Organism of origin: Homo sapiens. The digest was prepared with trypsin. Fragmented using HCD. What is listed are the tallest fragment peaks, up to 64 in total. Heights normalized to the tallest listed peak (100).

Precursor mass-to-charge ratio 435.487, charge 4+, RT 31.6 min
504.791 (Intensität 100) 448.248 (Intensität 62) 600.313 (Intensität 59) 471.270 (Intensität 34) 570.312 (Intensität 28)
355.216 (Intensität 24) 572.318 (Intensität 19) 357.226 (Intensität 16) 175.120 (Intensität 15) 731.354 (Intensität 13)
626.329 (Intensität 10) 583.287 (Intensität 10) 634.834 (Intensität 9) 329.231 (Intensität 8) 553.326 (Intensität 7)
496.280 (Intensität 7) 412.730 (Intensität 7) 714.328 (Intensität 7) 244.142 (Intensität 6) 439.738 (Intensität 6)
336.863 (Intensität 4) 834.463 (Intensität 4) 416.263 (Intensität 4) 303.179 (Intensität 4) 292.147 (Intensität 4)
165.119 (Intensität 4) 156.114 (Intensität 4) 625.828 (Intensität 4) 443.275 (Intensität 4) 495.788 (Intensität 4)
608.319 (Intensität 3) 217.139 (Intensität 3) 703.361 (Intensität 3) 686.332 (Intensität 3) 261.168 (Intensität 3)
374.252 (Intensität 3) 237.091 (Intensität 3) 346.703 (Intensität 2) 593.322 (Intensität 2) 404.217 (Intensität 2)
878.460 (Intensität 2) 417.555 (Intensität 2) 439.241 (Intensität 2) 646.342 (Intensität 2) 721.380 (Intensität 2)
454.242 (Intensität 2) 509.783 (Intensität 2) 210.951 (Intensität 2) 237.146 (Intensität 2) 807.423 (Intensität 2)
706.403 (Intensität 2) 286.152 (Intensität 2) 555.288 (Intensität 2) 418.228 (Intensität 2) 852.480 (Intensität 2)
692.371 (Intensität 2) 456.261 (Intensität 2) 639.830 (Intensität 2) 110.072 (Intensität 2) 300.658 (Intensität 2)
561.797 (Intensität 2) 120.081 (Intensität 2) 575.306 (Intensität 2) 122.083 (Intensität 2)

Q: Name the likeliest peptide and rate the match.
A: RSINEMLADRHLQR [high]

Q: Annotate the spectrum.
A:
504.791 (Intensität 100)[y8++] 448.248 (Intensität 62)[y7++] 600.313 (Intensität 59)[b5] 471.270 (Intensität 34)[b4] 570.312 (Intensität 28)[y9++]
355.216 (Intensität 24)[y5++] 572.318 (Intensität 19)[a5] 357.226 (Intensität 16)[b3] 175.120 (Intensität 15)[y1] 731.354 (Intensität 13)[b6]
626.329 (Intensität 10)[?] 583.287 (Intensität 10)[b5-NH3] 634.834 (Intensität 9)[y10++] 329.231 (Intensität 8)[a3] 553.326 (Intensität 7)[y4]
496.280 (Intensität 7)[y8-NH3++] 412.730 (Intensität 7)[y6++] 714.328 (Intensität 7)[b6-NH3] 244.142 (Intensität 6)[b2] 439.738 (Intensität 6)[y7-NH3++]
336.863 (Intensität 4)[y8+++] 834.463 (Intensität 4)[?] 416.263 (Intensität 4)[y3] 303.179 (Intensität 4)[y2] 292.147 (Intensität 4)[b5-NH3++]
165.119 (Intensität 4)[?] 156.114 (Intensität 4)[?] 625.828 (Intensität 4)[y10-H2O++] 443.275 (Intensität 4)[a4] 495.788 (Intensität 4)[y8-H2O++]
608.319 (Intensität 3)[?] 217.139 (Intensität 3)[?] 703.361 (Intensität 3)[a6] 686.332 (Intensität 3)[?] 261.168 (Intensität 3)[?]
374.252 (Intensität 3)[?] 237.091 (Intensität 3)[?] 346.703 (Intensität 2)[y5-NH3++] 593.322 (Intensität 2)[?] 404.217 (Intensität 2)[y6-NH3++]
878.460 (Intensität 2)[y7-NH3] 417.555 (Intensität 2)[?] 439.241 (Intensität 2)[y7-H2O++] 646.342 (Intensität 2)[?] 721.380 (Intensität 2)[?]
454.242 (Intensität 2)[b4-NH3] 509.783 (Intensität 2)[?] 210.951 (Intensität 2)[?] 237.146 (Intensität 2)[y5+++] 807.423 (Intensität 2)[y6-NH3]
706.403 (Intensität 2)[?] 286.152 (Intensität 2)[y2-NH3] 555.288 (Intensität 2)[?] 418.228 (Intensität 2)[?] 852.480 (Intensität 2)[?]
692.371 (Intensität 2)[?] 456.261 (Intensität 2)[int. LADR] 639.830 (Intensität 2)[?] 110.072 (Intensität 2)[Imm-H] 300.658 (Intensität 2)[b5++]
561.797 (Intensität 2)[y9-NH3++] 120.081 (Intensität 2)[?] 575.306 (Intensität 2)[?] 122.083 (Intensität 2)[?]

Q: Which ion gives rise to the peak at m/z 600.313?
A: What appears at m/z 600.313 is b5, namely the first 5 residues (RSINE), charge 1+.

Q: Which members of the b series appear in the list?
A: b2, b3, b4, b5 and b6.

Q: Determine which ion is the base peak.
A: m/z 504.791: y8++, the last 8 residues (LADRHLQR), charge 2+.